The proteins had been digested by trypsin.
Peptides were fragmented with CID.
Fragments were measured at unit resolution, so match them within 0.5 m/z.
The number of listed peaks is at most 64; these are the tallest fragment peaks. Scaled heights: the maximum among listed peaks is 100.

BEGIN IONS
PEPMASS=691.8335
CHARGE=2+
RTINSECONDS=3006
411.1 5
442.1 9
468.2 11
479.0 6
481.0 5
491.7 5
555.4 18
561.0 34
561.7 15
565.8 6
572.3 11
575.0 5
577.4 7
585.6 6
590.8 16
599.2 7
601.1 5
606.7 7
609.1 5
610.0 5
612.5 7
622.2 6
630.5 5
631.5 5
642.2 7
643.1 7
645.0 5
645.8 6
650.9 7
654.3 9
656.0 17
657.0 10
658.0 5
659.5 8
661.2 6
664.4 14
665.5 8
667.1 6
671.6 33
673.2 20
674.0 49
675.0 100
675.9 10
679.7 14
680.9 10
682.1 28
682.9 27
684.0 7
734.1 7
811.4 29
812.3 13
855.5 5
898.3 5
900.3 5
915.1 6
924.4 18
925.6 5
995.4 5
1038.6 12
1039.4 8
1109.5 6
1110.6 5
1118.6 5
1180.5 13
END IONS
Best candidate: AMAANLDDLGYTK 99%
PTMs: none
Theoretical neutral mass: 1381.6548 Da
Precursor error: -1.7 ppm
Share of listed intensity explained: 21%
Backbone bonds with an ion: 7 of 12
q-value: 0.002
Precursor neutral mass: 1381.652 Da
Stretches of unproven order: A1-M2, D7-L9, Y11-K13
Labelled peaks:
811.4	y7
924.4	y8
590.8	y11++
1180.5	y11
812.3	y7 isotope
1038.6	y9
572.3	b6
468.2	y4
442.1	b5-NH3
1039.4	y9 isotope
1109.5	y10
898.3	b9-NH3
1110.6	y10 isotope
411.1	y3